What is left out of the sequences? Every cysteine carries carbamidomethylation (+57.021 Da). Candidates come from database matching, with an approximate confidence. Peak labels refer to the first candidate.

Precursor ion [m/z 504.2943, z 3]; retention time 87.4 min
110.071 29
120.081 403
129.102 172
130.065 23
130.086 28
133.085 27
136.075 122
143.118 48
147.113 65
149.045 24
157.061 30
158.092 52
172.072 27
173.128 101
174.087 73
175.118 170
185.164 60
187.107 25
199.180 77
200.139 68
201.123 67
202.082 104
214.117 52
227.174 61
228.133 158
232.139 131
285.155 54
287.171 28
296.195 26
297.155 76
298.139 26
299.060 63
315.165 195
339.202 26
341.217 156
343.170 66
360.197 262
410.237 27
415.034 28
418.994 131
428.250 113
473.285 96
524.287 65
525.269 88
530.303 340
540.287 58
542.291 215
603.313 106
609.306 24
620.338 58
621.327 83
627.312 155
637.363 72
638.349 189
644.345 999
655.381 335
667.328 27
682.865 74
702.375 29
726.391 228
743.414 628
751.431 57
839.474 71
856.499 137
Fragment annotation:
y1-NH3 158.092
int. NG 172.072
int. SL-CO 173.128
a2 174.087
y1 175.118
int. LL-CO 199.180
int. LN-CO 200.139
int. SL 201.123
b2 202.082
int. VN 214.117
int. LL 227.174
int. LN 228.133
y2 232.139
int. NGL 285.155
a3 287.171
b3-H2O 297.155
b3-NH3 298.139
b3 315.165
int. LLN 341.217
y3-NH3 343.170
y3 360.197
b4-H2O 410.237
b4 428.250
y4 473.285
b5-H2O 524.287
b5-NH3 525.269
y5 530.303
b5 542.291
b6-H2O 637.363
b6-NH3 638.349
y6 644.345
b6 655.381
y7-NH3 726.391
y7 743.414
b7-NH3 751.431
y8-NH3 839.474
y8 856.499
Match: NSLLNILVNGLQGR [very high]
Formula: C65H115N21O20
Calculated mass: 1509.8627 Da
Error: -1.1 ppm
Bond coverage: 12 of 13
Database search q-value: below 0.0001
Residues whose order the peaks leave open: N1-S2

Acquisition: The biological source of the sample is Nasonia vitripennis. Proteins were subjected to digestion with trypsin. Spectrometer: Q Exactive HF.